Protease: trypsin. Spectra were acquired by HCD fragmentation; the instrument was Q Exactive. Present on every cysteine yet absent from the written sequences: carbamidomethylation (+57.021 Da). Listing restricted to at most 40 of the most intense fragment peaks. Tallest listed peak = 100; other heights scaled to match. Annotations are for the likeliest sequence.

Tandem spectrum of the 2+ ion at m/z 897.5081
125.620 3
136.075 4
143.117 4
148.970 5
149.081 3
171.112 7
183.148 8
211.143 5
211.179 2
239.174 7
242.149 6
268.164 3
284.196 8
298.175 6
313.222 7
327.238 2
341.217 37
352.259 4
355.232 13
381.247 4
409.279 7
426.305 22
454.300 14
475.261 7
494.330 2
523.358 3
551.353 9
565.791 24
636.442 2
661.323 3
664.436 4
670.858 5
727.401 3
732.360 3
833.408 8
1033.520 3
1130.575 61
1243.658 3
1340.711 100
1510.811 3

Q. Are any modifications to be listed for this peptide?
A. No.

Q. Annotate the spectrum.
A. 475.261 [y5], 661.323 [y7], 732.360 [y8], 833.408 [y9], 1033.520 [y11], 1130.575 [y12], 565.791 [y12++], 1243.658 [y13], 1340.711 [y14], 670.858 [y14++], 727.401 [y15++], 1510.811 [y16], 171.112 [b2], 284.196 [b3], 341.217 [b4], 454.300 [b5], 551.353 [b6], 664.436 [b7], 143.117 [a2], 313.222 [a4], 426.305 [a5], 523.358 [a6], 636.442 [a7], 183.148 [internal LP-CO], 211.143 [internal LP], 268.164 [internal GLP], 298.175 [internal IPS], 381.247 [internal LGLP]

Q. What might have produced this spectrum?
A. AVLGLPIPSITAADAAASR (0.99)

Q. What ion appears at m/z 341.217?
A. The peak at m/z 341.217 is b4: the first 4 residues (AVLG), charge 1+.

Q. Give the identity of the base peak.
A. For m/z 1340.711, the assignment is y14: the last 14 residues (PIPSITAADAAASR), charge 1+.